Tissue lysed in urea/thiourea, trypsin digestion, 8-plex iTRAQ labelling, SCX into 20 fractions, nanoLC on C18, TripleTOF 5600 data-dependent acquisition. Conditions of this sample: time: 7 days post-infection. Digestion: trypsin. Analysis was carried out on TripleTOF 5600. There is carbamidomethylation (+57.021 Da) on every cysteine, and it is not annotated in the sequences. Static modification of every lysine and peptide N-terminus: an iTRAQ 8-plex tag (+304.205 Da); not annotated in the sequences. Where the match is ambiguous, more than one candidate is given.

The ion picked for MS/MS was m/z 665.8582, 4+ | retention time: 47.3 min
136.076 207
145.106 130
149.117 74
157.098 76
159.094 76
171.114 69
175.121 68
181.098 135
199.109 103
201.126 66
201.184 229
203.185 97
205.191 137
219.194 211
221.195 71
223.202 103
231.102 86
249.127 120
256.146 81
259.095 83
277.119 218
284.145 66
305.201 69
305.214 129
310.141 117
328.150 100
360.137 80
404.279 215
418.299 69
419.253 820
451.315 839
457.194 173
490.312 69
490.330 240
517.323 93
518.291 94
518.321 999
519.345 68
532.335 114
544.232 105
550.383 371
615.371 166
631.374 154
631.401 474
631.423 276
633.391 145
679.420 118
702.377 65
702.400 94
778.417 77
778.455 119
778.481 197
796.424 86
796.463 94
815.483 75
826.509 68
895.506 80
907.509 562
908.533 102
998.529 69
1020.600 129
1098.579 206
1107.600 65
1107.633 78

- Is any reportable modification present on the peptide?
  No modifications to list.

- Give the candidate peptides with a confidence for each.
  NVIFEISPTEEVGDFEVK (prob. 99%)

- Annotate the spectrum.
  - 157.098: VG internal
- 328.150: PTE internal
- 360.137: TEE internal
- 419.253: b1
- 451.315: y1
- 490.330: a2
- 518.321: b2
- 550.383: y2
- 631.401: b3
- 679.420: y3
- 778.481: b4
- 826.509: y4
- 907.509: b5
- 998.529: y6
- 1020.600: b6
- 1107.633: b7

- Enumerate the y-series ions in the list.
  y1, y2, y3, y4 and y6.